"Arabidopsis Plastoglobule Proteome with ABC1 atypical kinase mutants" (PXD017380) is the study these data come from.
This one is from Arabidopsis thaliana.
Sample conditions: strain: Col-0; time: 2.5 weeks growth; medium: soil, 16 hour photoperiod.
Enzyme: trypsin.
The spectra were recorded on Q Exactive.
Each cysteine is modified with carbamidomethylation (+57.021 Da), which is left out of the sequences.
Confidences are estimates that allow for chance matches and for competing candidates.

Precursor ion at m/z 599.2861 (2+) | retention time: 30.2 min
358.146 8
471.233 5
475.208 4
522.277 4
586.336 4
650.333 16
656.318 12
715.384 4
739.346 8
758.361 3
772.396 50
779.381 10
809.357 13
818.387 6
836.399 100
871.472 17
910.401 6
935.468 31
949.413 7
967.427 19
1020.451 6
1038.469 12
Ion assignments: 522.277 = y4, 586.336 = y5-CH4SO, 650.333 = y5, 772.396 = y7-CH4SO, 779.381 = y6, 818.387 = y7-H2O, 836.399 = y7, 871.472 = y8-CH4SO, 935.468 = y8
Assignment: DFVGEQM[Oxidation]SLR [99%]
Molecular formula: C50H80N14O18S
Intensity explained: 69%
Measured neutral mass: 1196.558 Da
Residues the ladder does not order: D1-F2, M7-R10
Likely also present: GHYLNATAGTCEEMIK (3+), giving 656.318 = b6, 809.357 = y6, 967.427 = y8, 1038.469 = y9